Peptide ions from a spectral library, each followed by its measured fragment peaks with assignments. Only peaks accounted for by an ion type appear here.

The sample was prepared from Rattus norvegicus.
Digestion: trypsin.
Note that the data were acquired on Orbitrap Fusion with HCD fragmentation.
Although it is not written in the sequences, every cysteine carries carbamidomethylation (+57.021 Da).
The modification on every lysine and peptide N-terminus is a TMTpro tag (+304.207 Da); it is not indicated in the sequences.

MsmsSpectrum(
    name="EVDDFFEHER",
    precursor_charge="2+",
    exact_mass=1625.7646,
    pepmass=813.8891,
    peaks=[(120.081, 15.3, "Imm-F"), (158.092, 9.7, "y1-17"), (175.119, 71.1, "y1"), (304.161, 13.3, "y2"), (305.214, 54.7, "whole tag"), (406.262, 20.3, "a1"), (424.193, 15.9, "y3-17"), (434.257, 36.4, "b1"), (441.220, 48.6, "y3"), (505.331, 8.5, "a2"), (533.326, 16.1, "b2"), (570.264, 8.4, "y4"), (620.358, 7.4, "a3"), (648.354, 17.6, "b3"), (763.379, 26.1, "b4"), (864.399, 100.0, "y6"), (910.446, 16.6, "b5"), (979.426, 62.0, "y7"), (1057.512, 8.8, "b6"), (1094.454, 9.4, "y8"), (1186.559, 14.3, "b7"), (1193.524, 21.0, "y9")]
)
Probability correct: 0.99

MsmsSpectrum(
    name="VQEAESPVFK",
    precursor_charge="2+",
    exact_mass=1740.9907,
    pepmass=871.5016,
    peaks=[(305.214, 100.0, "whole tag"), (376.288, 40.0, "a1"), (404.283, 82.2, "b1"), (451.320, 77.0, "y1"), (532.341, 25.8, "b2"), (598.388, 41.8, "y2"), (633.388, 9.0, "a3"), (661.384, 42.1, "b3"), (732.422, 27.2, "b4"), (794.509, 60.3, "y4"), (861.463, 43.3, "b5"), (881.541, 26.7, "y5"), (930.484, 9.8, "b6-18"), (948.496, 42.2, "b6"), (1081.620, 12.6, "y7"), (1144.615, 13.7, "b8")]
)
Probability correct: 0.99